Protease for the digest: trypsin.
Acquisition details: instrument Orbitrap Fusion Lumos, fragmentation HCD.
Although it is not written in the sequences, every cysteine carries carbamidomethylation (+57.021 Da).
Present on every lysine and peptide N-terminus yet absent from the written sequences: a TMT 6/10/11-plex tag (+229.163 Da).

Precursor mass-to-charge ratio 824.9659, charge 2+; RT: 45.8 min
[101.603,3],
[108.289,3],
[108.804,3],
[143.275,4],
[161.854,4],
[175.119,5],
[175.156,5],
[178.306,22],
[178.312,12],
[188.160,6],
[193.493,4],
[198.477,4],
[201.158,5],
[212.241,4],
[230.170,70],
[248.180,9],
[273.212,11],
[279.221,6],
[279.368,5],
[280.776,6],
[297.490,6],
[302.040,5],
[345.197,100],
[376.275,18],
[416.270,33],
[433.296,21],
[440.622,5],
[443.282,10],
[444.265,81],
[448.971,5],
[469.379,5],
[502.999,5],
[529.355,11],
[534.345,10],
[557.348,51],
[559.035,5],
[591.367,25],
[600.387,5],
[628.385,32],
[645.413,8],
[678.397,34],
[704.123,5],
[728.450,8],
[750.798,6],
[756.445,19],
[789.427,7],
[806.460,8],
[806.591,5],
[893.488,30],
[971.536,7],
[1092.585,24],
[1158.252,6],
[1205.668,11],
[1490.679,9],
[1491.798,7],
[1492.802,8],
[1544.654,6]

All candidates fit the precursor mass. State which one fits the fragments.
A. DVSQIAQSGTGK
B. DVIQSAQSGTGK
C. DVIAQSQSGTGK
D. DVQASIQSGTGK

Option C. Matched b and y ions by option: 10 for A, 12 for B, 15 for C and 10 for D.

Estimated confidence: 0.99
Assigned peaks: 376.275 is y1; 433.296 is y2; 534.345 is y3; 591.367 is y4; 678.397 is y5; 806.460 is y6; 893.488 is y7; 1092.585 is y9; 1205.668 is y10; 345.197 is b1; 444.265 is b2; 557.348 is b3; 628.385 is b4; 756.445 is b5; 971.536 is b7; 789.427 is y6-NH3; 416.270 is a2; 529.355 is a3; 600.387 is a4; 728.450 is a5; 230.170 is cleaved tag